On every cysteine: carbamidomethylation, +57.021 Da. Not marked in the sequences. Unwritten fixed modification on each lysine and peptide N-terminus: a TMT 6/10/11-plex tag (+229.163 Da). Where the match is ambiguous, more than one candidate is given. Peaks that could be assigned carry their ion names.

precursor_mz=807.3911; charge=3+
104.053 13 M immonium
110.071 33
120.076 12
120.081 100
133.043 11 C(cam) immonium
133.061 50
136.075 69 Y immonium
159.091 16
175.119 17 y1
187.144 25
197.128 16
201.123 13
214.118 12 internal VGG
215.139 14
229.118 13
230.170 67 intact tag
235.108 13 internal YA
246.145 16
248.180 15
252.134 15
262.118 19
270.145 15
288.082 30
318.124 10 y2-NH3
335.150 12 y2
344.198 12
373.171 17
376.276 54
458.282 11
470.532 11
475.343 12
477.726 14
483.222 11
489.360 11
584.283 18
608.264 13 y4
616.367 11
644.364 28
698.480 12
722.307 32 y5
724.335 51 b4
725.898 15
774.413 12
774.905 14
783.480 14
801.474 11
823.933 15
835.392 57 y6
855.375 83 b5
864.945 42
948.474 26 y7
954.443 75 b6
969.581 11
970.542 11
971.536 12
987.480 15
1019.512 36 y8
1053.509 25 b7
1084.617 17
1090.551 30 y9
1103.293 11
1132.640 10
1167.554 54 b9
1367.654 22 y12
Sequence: YESDMVVGGYAALINLCCR - 0.99
Elemental formula: C101[13C]4H167N26[15N]O32S3
Theoretical neutral mass: 2419.1537 Da
Precursor error: -0.9 ppm
Share of listed intensity explained: 47%
Backbone bonds with an ion: 13 of 18
Protein: PROP1-like PPR domain-containing protein (LRPPRC, A0ABI7XU63)
Taxon: Felis catus
Measured neutral mass: 2419.151 Da
Residues the ladder does not order: Y1-D4, L16-C17

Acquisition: The biological material was derived from Felis catus. The sample: material: kidney medulla. Proteins were subjected to digestion with trypsin. Mass spectrometer used: Orbitrap Fusion Lumos.